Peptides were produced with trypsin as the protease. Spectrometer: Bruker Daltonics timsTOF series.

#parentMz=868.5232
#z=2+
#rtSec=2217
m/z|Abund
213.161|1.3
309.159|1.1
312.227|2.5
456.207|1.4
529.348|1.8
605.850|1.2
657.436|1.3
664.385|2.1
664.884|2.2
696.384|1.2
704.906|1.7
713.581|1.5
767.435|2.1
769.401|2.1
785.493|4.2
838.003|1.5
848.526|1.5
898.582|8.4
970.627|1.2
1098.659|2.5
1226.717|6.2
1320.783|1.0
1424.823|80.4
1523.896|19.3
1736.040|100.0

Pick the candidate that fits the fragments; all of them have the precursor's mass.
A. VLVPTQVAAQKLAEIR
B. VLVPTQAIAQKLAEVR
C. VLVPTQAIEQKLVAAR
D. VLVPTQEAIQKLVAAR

D; VLVPTQEAIQKLVAAR.

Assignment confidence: firm, 99%
Annotated peaks: 529.348 -> y5, 657.436 -> y6, 785.493 -> y7, 898.582 -> y8, 1098.659 -> y10, 1226.717 -> y11, 664.385 -> y12++, 1424.823 -> y13, 1523.896 -> y14, 213.161 -> b2, 312.227 -> b3, 767.435 -> b7, 1320.783 -> b12, 1736.040 -> precursor, 456.207 -> int(PTQE), 664.884 -> y12++ M+1